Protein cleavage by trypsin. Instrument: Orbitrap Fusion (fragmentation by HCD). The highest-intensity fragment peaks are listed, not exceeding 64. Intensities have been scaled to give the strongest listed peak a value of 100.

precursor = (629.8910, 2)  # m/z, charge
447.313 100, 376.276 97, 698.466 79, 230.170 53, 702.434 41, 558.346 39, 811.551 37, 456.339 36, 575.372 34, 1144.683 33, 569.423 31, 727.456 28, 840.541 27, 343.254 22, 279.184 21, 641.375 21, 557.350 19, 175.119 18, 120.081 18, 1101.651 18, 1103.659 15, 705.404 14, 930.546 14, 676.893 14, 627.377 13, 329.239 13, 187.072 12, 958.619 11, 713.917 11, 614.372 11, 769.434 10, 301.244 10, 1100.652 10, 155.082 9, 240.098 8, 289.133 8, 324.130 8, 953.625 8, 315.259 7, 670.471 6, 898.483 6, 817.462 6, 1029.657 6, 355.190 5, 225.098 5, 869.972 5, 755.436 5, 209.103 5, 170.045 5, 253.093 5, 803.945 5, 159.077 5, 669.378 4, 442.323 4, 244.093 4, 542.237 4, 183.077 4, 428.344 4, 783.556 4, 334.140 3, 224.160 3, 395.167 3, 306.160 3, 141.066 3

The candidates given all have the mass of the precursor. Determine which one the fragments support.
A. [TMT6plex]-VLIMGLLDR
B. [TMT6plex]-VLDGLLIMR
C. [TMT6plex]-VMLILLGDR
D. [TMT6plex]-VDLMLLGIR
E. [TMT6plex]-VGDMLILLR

B, which is [TMT6plex]-VLDGLLIMR.

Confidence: 99%
Fragment assignments: {"175.119": "y1", "306.160": "y2", "702.434": "y6", "817.462": "y7", "930.546": "y8", "329.239": "b1", "442.323": "b2", "557.350": "b3", "614.372": "b4", "727.456": "b5", "840.541": "b6", "953.625": "b7", "289.133": "y2-NH3", "301.244": "a1", "230.170": "tag ion"}